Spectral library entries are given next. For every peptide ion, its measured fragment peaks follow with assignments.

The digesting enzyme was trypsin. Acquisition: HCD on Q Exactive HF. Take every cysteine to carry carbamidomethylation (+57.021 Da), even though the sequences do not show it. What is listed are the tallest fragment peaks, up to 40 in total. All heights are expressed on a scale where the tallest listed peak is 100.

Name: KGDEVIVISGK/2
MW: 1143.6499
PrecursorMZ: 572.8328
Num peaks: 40
84.081 61 imm K-17
86.097 36 imm L/I
105.066 18
129.102 100 y1-18
130.086 10 y1-17
143.118 12
147.113 24 y1
175.119 12
186.124 16 b2
204.135 25 y2
216.097 28
241.133 11
243.134 8
258.160 30
291.165 37 y3
301.150 8 b3
301.187 33
329.182 7
404.251 14 y4
429.204 10
429.705 23
471.268 30 b9^2
503.317 11 y5
515.781 10
563.820 9 parent-18^2
564.313 30 parent-17^2
616.402 11 y6
642.344 11 b6
741.412 17 b7
787.439 13
815.405 11
843.424 11
854.495 10 b8
857.391 13
858.400 34
902.454 25
928.485 20
959.535 10 y9
973.516 9
1016.560 33 y10
Probability correct: 0.99

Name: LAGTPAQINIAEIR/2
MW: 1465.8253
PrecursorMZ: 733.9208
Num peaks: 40
124.956 4
129.102 11
136.075 5
141.102 4 PA-28 internal
169.097 5 PA internal
175.119 6 y1
186.123 5
187.144 8
197.128 4
215.139 9
216.097 5
230.113 7 AGT internal
241.153 3
254.149 24
272.160 17
288.202 9 y2
297.156 12 PAQ internal
304.162 4
315.203 14 a4
341.218 6 INI internal
343.197 10 b4
432.178 4
440.287 6
488.283 9 y4
554.312 5 y10-17^2
562.823 55 y10^2
598.339 5
601.364 5 y5
629.324 6
715.407 21 y6
716.401 4
815.389 17
828.490 21 y7
928.469 14
956.551 15 y8
1027.583 12 y9
1124.640 100 y10
1141.581 6
1252.691 17
1367.755 7
Probability correct: 0.99

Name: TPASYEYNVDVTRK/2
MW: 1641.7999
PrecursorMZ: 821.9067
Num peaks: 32
129.102 34 y1-18
130.086 25 y1-17
167.191 21
171.112 39 a2
175.118 23
183.208 20
183.907 22
199.107 52 b2
270.145 38 b3
304.111 21
309.155 20
325.954 25
355.884 20
357.174 48 b4
368.028 21
503.327 47 y4
618.348 60 y5
640.267 24
717.427 27 y6
719.059 22
757.857 39
771.385 81 y13^2
813.393 54 parent-17^2
813.877 41
831.457 43 y7
994.531 88 y8
995.520 51
1123.568 100 y9
1286.636 39 y10
1373.664 66 y11
1374.649 51
1444.707 66 y12
Probability correct: 0.99